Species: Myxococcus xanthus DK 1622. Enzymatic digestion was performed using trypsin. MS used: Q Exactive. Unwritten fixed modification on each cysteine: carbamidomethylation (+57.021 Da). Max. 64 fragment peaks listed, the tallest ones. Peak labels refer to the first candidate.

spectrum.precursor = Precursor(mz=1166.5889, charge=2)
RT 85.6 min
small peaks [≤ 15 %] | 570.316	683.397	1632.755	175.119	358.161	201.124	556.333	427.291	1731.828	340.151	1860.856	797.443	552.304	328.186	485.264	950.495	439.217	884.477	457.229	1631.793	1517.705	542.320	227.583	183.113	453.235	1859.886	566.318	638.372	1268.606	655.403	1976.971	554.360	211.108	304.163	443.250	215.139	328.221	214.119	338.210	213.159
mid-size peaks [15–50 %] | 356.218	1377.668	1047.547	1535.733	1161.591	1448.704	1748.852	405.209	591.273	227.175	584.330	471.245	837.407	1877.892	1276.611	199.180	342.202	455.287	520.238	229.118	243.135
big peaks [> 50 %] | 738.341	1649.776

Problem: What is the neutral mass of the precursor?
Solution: (m/z − 1.00728) × 2 = 2331.163 Da.

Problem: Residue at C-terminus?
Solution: R = arginine.

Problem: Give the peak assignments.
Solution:
y6 738.341
y15 1649.776
b3 356.218
y12 1377.668
y9 1047.547
y14 1535.733
y10 1161.591
y13 1448.704
y16 1748.852
y3 405.209
y5 591.273
b2 227.175
b5 584.330
internal LEVE 471.245
y7 837.407
y17 1877.892
y11 1276.611
a2 199.180
internal LEV 342.202
b4 455.287
y4 520.238
internal EV 229.118
internal LE 243.135
b6 683.397
y15-17 1632.755
y1 175.119
internal EVE 358.161
internal EV-28 201.124
a5 556.333
a4 427.291
y16-17 1731.828
internal EVE-18 340.151
y17-17 1860.856
b7 797.443
internal VEV 328.186
y8 950.495
b8 884.477
internal EVEV 457.229
y17-18 1859.886
b5-18 566.318
b12-17 1268.606
a6 655.403
y18 1976.971
internal EV-18 211.108
y2 304.163
internal LE-28 215.139
a3 328.221
internal VN 214.119
b3-18 338.210
internal LV 213.159

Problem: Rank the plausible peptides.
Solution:
1) ILEVEVNSATDNPLVFADTER: 99%

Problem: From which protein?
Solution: Histidine ammonia-lyase (hutH, Q1D6R1), residues 304 to 324.

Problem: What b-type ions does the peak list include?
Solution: b2, b3, b4, b5, b6, b7 and b8.

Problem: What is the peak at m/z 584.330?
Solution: The peak at m/z 584.330 comes from b5, that is, the first 5 residues (ILEVE), charge 1+.

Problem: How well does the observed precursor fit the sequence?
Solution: The deviation from the calculated m/z of 1166.5870 is +1.6 ppm.